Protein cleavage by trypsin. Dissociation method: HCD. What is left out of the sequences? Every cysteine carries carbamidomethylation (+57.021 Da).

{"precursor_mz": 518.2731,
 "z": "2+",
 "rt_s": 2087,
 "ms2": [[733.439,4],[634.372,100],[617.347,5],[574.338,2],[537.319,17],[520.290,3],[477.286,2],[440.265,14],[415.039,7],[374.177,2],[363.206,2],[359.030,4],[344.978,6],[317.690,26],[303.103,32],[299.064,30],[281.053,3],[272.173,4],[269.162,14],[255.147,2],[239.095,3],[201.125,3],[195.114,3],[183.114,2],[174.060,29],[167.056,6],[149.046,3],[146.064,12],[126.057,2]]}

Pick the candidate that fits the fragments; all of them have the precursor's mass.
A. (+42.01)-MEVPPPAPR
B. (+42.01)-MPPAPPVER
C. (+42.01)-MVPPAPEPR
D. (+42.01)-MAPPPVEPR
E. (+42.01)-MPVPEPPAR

Result: A, (+42.01)-MEVPPPAPR. Ion matches (b and y): 9 for A, 1 for B, 2 for C, 2 for D and 2 for E.

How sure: 99%
Labelled peaks: 146.064 -> a1, 174.060 -> b1, 195.114 -> int PP, 255.147 -> y2-NH3, 269.162 -> y5^2, 272.173 -> y2, 303.103 -> b2, 317.690 -> y6^2, 363.206 -> int PPPA, 374.177 -> a3, 440.265 -> y4, 520.290 -> y5-NH3, 537.319 -> y5, 617.347 -> y6-NH3, 634.372 -> y6, 733.439 -> y7